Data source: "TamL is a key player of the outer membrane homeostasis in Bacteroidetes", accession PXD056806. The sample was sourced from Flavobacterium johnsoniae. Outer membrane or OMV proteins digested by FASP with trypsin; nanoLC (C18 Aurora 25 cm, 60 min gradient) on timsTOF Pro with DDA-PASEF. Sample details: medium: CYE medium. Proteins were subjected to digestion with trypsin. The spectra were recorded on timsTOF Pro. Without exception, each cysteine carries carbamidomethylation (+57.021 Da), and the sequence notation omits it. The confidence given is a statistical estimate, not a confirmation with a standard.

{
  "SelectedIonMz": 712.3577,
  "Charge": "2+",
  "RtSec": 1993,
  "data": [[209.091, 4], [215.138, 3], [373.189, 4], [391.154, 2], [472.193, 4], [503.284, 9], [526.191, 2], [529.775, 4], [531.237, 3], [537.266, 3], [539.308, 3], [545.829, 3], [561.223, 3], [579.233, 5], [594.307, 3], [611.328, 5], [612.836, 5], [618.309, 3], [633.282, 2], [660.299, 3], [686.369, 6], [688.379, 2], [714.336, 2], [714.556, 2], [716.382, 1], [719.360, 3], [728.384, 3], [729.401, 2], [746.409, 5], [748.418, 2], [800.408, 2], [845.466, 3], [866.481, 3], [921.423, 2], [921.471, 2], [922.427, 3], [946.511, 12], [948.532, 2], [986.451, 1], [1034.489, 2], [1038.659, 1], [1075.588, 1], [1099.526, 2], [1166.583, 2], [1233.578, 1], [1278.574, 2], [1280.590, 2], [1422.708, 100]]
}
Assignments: 503.284 -> y4, 618.309 -> y5, 746.409 -> y6, 845.466 -> y7, 946.511 -> y8, 611.328 -> y10++, 579.233 -> b5, 921.423 -> b8, 728.384 -> y6-H2O, 561.223 -> b5-H2O, 660.299 -> b6-H2O
Proposed peptides:
1. SDFQTVKDLENK (almost certain, 99%)
Mods: none | Formula: C61H98N16O23 | Theoretical neutral mass: 1422.6991 Da | Precursor mass error: +1.2 ppm | Order not shown by the fragments: S1-D2, F3-Q4, L9-K12